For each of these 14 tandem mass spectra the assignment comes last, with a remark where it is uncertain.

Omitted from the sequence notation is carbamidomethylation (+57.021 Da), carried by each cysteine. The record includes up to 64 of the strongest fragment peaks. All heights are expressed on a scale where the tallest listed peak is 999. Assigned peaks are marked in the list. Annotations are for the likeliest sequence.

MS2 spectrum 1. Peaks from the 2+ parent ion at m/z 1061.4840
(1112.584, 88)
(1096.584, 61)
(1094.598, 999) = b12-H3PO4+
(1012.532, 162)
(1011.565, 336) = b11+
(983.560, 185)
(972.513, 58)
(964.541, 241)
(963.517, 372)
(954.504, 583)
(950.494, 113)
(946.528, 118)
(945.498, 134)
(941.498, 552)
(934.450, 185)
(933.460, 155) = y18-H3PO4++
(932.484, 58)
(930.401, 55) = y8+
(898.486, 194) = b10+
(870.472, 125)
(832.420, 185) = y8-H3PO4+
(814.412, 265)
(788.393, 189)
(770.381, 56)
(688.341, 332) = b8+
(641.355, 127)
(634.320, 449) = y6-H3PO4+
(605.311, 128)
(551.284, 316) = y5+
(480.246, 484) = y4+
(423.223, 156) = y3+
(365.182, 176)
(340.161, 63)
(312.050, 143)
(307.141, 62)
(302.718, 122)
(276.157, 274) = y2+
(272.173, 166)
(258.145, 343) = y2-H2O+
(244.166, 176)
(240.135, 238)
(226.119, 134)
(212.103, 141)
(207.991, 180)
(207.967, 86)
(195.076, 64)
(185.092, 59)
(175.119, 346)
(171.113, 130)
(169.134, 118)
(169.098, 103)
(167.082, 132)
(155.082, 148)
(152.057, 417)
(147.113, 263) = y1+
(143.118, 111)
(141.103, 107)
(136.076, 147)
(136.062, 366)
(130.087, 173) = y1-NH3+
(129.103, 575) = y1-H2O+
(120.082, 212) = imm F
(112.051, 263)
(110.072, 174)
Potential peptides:
  TGSTAGGRPIIT(ph)PTT(ph)AGFEK 0.80
  TGSTAGGRPIIT(ph)PT(ph)TAGFEK 0.20

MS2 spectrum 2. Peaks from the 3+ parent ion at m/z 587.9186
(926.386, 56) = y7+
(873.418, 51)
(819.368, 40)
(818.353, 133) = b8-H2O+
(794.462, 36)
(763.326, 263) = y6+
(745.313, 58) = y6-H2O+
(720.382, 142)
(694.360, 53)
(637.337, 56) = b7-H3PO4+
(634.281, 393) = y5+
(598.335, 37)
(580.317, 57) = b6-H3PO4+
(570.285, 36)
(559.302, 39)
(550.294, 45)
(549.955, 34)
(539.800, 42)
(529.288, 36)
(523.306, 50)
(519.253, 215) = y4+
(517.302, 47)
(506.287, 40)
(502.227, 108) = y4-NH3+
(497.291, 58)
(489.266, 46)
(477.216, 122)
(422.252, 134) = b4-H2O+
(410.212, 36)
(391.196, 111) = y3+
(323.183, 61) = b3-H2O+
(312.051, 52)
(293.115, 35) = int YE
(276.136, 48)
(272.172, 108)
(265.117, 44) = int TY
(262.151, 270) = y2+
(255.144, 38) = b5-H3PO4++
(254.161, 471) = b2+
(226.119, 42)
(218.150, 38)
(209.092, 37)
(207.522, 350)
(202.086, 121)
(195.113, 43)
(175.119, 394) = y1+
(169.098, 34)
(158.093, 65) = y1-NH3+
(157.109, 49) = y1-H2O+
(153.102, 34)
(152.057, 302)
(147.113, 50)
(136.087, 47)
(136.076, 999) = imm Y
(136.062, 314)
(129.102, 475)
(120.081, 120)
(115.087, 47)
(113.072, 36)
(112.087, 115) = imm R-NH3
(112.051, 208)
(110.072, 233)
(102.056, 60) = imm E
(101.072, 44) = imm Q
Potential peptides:
  RPSVS(ph)AGTYEDQESR 0.75
  RPS(ph)VSAGTYEDQESR 0.20

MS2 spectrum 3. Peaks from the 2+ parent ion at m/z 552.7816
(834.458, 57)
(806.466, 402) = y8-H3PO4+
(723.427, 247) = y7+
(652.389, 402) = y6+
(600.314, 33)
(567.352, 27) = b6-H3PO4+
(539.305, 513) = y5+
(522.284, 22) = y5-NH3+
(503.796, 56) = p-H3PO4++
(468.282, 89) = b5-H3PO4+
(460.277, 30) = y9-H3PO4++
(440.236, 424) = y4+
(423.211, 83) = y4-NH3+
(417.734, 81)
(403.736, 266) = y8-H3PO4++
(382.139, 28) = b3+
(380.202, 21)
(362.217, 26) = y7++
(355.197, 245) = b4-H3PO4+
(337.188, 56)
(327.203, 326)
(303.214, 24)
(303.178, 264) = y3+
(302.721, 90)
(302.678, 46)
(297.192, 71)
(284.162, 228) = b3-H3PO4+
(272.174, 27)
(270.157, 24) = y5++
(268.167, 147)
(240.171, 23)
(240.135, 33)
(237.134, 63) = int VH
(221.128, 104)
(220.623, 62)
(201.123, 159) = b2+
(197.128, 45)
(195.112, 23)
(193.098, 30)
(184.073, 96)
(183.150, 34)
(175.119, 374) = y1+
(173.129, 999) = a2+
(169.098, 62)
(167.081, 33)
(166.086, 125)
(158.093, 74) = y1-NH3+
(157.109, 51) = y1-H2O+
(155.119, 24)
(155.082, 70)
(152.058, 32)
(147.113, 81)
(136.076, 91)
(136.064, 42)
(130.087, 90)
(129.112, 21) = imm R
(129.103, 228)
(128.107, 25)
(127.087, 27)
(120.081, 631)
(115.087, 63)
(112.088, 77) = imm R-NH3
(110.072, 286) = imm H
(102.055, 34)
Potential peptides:
  SIT(ph)ALVHGAR 0.99

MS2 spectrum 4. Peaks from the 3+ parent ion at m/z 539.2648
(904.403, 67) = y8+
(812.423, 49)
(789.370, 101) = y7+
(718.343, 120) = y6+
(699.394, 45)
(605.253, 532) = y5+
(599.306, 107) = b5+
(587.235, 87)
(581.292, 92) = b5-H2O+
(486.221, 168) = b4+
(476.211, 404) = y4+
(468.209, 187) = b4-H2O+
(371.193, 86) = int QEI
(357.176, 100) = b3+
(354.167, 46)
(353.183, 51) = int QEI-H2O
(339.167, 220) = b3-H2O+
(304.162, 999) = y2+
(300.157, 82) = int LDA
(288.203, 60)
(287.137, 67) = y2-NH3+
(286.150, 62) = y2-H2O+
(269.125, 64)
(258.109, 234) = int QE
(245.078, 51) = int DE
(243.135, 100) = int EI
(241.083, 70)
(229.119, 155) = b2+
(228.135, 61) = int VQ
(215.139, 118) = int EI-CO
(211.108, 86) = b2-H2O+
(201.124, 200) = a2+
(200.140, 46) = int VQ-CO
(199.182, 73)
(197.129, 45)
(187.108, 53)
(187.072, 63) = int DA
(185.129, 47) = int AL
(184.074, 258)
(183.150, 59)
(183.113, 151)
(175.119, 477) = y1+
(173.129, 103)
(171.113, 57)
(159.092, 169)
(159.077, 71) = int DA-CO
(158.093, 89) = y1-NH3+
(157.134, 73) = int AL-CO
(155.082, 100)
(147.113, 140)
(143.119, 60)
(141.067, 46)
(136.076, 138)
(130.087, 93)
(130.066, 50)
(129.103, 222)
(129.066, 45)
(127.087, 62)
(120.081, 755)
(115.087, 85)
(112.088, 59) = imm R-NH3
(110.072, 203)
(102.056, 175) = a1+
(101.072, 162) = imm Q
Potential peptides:
  EVQEILDALEGDER 0.99

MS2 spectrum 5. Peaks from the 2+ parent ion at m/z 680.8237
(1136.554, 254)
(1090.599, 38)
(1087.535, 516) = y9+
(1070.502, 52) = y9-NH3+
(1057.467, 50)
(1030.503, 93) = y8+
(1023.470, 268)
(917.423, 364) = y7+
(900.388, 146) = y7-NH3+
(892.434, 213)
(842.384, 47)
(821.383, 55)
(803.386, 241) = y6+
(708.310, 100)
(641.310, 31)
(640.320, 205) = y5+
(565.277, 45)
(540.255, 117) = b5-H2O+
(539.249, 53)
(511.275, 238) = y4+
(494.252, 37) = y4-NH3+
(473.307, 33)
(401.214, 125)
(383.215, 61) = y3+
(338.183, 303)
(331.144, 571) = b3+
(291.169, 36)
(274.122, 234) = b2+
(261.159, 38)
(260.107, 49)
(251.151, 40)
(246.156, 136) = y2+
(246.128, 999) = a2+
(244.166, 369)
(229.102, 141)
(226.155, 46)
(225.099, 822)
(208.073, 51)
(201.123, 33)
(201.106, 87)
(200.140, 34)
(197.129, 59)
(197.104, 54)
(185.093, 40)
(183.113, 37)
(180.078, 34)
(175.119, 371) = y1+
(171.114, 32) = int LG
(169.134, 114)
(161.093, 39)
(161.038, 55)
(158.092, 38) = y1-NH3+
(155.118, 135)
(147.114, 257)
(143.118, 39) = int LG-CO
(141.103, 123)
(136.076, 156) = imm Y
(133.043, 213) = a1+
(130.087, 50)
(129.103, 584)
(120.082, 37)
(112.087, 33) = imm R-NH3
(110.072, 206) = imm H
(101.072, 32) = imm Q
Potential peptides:
  CLGLNYEQHAR 0.99

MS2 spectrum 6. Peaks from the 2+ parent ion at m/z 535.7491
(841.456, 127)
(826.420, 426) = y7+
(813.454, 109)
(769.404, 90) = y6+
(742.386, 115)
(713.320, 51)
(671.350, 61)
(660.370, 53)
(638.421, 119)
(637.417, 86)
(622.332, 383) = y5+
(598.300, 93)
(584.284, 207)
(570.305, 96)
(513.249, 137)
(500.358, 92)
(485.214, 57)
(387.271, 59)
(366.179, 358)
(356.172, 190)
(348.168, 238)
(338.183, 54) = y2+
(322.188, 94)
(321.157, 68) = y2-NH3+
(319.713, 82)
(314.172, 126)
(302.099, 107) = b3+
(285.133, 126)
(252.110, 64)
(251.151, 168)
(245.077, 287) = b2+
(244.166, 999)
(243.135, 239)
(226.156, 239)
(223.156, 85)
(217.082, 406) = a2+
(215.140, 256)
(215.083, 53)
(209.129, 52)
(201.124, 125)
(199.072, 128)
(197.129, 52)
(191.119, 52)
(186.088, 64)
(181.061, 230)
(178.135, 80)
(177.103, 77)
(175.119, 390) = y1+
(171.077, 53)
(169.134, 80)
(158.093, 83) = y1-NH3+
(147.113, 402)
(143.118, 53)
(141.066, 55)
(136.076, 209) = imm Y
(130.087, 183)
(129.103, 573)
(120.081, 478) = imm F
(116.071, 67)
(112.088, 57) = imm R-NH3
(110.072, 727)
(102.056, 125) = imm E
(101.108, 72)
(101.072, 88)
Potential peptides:
  DEGFGNLYR 0.99

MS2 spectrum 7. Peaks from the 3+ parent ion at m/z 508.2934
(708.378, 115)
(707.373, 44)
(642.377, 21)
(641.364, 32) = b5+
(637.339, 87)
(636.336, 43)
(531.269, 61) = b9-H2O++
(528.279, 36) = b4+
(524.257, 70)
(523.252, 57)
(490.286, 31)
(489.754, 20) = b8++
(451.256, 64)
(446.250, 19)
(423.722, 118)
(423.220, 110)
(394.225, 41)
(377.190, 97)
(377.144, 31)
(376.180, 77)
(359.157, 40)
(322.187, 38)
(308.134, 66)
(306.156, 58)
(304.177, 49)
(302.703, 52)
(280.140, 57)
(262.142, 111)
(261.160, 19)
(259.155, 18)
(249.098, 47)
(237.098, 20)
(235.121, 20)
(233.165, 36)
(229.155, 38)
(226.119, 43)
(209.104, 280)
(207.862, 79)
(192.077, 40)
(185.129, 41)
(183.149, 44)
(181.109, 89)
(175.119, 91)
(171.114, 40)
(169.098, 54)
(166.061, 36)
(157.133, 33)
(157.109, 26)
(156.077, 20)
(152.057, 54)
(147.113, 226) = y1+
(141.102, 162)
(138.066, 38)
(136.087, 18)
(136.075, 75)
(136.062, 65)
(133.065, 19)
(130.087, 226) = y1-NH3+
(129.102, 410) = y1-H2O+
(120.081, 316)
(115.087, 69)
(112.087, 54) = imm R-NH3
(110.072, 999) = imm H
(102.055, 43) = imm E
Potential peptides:
  IREELHEATALLK 0.85

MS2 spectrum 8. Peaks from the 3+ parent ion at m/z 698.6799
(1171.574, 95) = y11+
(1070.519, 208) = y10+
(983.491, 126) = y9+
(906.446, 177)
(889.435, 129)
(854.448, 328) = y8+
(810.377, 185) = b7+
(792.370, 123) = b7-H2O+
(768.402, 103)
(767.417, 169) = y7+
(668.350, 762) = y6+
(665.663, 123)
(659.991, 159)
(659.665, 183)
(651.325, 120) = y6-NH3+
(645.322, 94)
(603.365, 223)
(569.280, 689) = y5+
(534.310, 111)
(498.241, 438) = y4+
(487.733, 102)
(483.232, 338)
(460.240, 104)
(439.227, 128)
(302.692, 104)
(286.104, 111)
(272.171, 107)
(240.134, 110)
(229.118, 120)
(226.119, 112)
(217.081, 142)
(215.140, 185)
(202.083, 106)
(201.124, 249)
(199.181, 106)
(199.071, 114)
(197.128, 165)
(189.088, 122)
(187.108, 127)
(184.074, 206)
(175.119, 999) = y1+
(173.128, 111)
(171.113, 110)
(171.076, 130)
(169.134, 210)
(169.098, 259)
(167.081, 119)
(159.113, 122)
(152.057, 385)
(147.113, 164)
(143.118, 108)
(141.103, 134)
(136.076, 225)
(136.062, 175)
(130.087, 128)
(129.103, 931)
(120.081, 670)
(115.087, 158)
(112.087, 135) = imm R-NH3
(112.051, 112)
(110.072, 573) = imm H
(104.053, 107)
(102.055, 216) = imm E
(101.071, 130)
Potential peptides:
  KSS(ph)IISNLTSESVVAGHER 0.40
  KS(ph)SIISNLTSESVVAGHER 0.35
  KSSIIS(ph)NLTSESVVAGHER 0.25

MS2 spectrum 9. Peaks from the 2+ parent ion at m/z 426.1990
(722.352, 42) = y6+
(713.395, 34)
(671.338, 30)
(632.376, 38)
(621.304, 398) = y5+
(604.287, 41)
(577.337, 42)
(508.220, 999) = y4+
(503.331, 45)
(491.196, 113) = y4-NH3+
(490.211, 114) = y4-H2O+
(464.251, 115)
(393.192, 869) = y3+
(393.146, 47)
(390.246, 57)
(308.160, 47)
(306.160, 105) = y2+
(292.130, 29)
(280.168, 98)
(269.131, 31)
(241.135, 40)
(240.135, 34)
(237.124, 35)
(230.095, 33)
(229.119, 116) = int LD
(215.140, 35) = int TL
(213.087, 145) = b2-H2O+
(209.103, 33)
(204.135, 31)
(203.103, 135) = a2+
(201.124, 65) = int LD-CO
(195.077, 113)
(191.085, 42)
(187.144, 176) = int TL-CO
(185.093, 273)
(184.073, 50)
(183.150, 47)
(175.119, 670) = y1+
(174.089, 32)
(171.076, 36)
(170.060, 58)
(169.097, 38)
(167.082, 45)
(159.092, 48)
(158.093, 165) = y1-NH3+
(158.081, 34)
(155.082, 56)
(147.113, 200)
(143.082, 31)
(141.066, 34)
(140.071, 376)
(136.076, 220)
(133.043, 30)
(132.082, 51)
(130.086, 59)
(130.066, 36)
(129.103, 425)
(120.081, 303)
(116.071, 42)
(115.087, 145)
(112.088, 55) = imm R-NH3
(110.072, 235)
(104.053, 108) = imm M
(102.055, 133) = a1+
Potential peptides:
  ETLDSMR 0.99

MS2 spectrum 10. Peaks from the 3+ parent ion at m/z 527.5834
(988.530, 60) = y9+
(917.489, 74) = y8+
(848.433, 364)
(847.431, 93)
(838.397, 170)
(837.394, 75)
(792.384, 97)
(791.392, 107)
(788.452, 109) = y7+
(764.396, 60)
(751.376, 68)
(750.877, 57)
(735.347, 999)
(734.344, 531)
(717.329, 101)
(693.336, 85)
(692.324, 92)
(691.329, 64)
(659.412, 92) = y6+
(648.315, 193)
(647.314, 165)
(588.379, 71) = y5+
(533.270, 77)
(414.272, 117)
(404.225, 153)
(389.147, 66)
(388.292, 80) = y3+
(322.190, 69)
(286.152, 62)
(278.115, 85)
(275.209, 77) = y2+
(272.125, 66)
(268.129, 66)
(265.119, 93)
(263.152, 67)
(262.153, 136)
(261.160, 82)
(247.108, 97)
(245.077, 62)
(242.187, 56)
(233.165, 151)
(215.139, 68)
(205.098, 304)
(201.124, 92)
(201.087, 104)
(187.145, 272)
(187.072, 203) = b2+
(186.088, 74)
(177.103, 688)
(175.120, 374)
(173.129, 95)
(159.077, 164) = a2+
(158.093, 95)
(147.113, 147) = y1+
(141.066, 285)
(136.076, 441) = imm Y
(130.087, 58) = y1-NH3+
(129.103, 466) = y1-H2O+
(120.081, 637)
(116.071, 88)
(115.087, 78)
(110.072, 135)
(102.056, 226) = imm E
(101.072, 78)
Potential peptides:
  ADEYNAEEAAELKK 0.90

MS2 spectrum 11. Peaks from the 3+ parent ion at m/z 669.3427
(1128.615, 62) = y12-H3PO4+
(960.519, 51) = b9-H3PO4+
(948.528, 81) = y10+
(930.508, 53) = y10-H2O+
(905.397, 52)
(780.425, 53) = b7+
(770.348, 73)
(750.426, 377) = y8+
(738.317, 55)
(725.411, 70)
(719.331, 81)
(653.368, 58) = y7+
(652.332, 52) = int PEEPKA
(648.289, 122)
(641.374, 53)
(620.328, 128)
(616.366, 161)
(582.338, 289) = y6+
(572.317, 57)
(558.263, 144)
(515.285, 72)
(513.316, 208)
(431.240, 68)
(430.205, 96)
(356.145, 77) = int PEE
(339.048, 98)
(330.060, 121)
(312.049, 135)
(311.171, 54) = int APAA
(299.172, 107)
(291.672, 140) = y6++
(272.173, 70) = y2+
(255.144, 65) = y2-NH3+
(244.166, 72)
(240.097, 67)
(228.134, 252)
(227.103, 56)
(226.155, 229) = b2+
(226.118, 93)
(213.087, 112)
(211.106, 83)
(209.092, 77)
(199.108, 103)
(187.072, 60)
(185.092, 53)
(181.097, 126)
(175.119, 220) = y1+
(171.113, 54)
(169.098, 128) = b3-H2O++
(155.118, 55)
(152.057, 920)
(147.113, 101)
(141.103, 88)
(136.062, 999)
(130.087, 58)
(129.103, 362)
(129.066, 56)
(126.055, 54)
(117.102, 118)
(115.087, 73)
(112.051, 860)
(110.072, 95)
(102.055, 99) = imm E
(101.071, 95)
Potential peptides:
  KPEEPKAPT(ph)PTPAPAAAPR 0.80
  KPEEPKAPTPT(ph)PAPAAAPR 0.10

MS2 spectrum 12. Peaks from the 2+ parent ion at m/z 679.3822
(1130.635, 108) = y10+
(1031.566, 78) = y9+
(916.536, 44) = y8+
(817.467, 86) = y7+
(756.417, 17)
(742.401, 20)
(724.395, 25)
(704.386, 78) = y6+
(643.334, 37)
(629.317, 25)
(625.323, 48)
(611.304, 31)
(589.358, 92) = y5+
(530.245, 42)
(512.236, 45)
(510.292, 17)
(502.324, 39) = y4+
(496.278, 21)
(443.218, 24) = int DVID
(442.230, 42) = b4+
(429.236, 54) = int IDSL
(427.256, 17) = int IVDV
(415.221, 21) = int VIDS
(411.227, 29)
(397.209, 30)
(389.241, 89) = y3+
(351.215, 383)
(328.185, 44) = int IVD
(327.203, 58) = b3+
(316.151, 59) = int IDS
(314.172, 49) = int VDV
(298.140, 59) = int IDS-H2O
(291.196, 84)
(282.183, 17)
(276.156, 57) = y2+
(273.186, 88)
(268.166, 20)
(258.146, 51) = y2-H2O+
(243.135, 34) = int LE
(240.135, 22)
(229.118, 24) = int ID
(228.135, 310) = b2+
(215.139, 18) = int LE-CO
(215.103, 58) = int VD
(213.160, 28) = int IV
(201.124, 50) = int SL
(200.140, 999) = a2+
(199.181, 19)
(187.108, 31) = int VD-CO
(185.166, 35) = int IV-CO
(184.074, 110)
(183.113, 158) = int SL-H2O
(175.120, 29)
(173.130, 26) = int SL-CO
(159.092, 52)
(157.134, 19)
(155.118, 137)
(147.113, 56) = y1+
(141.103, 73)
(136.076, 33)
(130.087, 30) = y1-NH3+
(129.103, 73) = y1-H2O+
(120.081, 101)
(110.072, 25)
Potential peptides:
  NIVDVIDSLLEK 0.99

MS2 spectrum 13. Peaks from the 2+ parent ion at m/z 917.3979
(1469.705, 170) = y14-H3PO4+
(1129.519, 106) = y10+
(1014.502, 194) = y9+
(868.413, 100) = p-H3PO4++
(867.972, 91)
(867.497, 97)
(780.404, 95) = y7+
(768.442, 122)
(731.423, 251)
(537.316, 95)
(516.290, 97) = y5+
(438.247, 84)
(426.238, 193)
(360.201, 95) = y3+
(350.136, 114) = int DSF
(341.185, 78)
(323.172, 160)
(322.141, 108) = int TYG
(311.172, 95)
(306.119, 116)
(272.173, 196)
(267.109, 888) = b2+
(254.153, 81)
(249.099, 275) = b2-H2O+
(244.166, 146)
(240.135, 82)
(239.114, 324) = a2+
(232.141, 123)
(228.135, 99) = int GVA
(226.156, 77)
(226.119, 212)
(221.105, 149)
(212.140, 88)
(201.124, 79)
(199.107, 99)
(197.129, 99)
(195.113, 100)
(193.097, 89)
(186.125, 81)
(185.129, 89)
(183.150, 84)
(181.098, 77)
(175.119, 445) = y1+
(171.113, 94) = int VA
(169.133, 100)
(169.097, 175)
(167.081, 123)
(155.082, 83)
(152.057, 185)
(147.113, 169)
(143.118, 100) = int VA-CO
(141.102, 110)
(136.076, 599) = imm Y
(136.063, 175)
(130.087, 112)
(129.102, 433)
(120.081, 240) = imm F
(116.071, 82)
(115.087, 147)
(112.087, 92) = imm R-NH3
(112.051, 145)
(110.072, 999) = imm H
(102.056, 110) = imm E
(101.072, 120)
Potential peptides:
  HETGS(ph)IDSFTYGVANR 0.60
  HET(ph)GSIDSFTYGVANR 0.30

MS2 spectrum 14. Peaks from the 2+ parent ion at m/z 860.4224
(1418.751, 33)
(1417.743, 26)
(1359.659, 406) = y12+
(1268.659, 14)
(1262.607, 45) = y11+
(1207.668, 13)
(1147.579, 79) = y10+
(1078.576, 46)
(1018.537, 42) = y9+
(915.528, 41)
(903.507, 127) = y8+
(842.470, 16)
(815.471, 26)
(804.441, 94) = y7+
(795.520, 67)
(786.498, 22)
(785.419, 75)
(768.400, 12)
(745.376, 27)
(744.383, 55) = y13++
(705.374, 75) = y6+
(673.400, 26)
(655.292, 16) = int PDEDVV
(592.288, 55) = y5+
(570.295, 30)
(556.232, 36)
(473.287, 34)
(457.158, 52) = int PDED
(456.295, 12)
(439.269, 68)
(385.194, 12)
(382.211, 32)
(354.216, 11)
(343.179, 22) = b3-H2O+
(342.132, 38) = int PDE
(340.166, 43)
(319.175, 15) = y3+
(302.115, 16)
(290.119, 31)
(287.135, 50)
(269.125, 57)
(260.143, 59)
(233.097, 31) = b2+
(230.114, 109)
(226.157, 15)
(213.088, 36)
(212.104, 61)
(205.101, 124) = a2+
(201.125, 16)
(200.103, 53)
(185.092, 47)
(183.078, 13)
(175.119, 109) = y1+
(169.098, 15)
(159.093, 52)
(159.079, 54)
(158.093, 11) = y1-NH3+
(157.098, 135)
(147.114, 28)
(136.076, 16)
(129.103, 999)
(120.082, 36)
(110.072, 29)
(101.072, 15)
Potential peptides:
  TMKPDEDVVICLSGR 0.99

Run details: The sample under study is from Neurospora crassa. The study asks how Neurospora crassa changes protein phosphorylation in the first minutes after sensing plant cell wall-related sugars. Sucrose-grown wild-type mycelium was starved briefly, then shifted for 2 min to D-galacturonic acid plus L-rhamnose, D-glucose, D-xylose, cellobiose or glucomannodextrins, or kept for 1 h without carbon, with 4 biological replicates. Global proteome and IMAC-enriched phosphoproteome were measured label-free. The protease used was trypsin. The instrument used was Q Exactive.